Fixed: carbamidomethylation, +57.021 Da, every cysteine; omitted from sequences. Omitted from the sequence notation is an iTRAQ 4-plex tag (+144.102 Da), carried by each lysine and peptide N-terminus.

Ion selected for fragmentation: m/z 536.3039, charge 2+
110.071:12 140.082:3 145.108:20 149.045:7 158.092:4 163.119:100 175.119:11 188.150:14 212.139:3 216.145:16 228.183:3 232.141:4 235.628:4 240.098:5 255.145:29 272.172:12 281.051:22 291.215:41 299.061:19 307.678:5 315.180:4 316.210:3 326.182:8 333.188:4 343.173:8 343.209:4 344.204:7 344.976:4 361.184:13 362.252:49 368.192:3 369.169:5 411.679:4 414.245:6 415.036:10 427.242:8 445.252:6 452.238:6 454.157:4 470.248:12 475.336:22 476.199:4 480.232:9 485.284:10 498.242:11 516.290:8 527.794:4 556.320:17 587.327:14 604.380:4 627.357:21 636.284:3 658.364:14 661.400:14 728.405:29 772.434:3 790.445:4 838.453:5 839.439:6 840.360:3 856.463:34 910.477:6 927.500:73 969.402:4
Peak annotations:
175.119 y1 +R
272.172 y2 +P
343.209 y3 +A
414.245 y4 +A
485.284 y5 +A
556.320 y6 +A
627.357 y7 +A
728.405 y8 +T
856.463 y9 +Q
216.145 b1 +A
344.204 b2 +Q
445.252 b3 +T
516.290 b4 +A
587.327 b5 +A
658.364 b6 +A
158.092 y1-NH3
255.145 y2-NH3
326.182 y3-NH3
838.453 y9-H2O
839.439 y9-NH3
427.242 b3-H2O
188.150 a1
316.210 a2
527.794 precursor-NH3++
145.108 cleaved tag
First choice: AQTAAAAAPR [99%]
Elemental formula: C42[13C]3H78N15[15N]O14
Mass error: -2.0 ppm
Bond coverage: 9 of 9
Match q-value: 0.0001
From protein: Succinate dehydrogenase [ubiquinone] iron-sulfur subunit, mitochondrial (Sdhb, Q9CQA3)
Taxon: Mus musculus
Specificity: one end was not made by the enzyme

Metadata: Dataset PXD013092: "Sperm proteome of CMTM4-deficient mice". Species: Mus musculus. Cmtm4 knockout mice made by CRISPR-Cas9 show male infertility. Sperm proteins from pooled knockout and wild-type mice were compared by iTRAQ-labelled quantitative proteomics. The sample: material: sperm; itraq mix: Cmtm4 knockout and wild type. Protein digestion was performed with trypsin. Analysis was carried out on Q Exactive.